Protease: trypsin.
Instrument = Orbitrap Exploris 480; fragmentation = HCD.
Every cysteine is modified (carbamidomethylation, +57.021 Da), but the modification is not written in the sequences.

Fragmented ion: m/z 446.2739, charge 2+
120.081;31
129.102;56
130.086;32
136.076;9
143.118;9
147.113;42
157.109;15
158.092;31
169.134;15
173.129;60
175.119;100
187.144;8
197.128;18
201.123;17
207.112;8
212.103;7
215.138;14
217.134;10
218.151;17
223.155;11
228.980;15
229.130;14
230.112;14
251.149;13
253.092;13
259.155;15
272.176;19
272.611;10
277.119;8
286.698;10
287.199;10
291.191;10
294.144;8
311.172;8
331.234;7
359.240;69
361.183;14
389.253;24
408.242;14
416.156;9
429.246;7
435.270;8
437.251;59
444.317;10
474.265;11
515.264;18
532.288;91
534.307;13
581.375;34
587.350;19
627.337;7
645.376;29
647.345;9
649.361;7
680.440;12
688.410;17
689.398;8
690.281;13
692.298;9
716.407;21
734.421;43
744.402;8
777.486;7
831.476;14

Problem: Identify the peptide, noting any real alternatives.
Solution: NPVHILAK, confident, 99%

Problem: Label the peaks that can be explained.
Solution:
- y1-H2O+, 129.102
- y1-NH3+, 130.086
- y1+, 147.113
- y2-NH3+, 201.123
- b2+, 212.103
- y2+, 218.151
- y5++, 291.191
- b3-NH3+, 294.144
- b3+, 311.172
- y3+, 331.234
- y7++, 389.253
- y4+, 444.317
- y5+, 581.375
- y6+, 680.440
- y7+, 777.486
Probably co-isolated: RFIDLAR (2+), giving y1+ 175.119, y3+ 359.240, y4+ 474.265, b4+ 532.288, y5+ 587.350, b5+ 645.376, b6+ 716.407, y6+ 734.421